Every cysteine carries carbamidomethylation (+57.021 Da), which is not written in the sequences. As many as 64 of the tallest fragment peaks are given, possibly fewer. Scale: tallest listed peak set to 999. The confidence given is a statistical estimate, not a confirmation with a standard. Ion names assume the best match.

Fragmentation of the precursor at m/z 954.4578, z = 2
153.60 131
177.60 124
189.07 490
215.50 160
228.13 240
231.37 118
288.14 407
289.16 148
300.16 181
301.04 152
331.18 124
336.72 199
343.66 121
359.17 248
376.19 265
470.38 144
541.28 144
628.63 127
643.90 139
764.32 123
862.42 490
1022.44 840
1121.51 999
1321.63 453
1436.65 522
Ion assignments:
y3 +GGR 289.16
y4 +S 376.19
y9 862.42
y10 +C 1022.44
y11 +V 1121.51
y13 +SI 1321.63
y14 +D 1436.65
b2 +MG 189.07
b3 +V 288.14
b4 +A 359.17
a4 331.18
int(GVA) 228.13
int(ALD) 300.16
First choice: MGVALDSIVCGGCIVSGGR
Confidence: firm
Molecular formula: C77H134N24O26S3
Calculated monoisotopic mass: 1906.9063 Da
Share of listed intensity explained: 76%
Bonds covered: 10 of 18
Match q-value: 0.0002
From protein: Glucose-1-phosphate adenylyltransferase (glgC1, A0A0K2GD78)
Residues: 307-325
Taxon: Nitrospira moscoviensis
Measured neutral mass: 1906.901 Da

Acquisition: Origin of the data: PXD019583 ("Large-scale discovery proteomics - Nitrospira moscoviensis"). Sample origin: Nitrospira moscoviensis. Sample details: run type: fraction series; strain: M-1; genome: NZ_CP011801.1; material: cells; medium: NOB mineral salts medium with nitrite; setting: membrane bioreactor, steady state; extract: soluble protein fraction, high pH reversed-phase fractionated; fraction: high pH fraction 7. Cleavage enzyme: trypsin. The measurements were made on Q Exactive.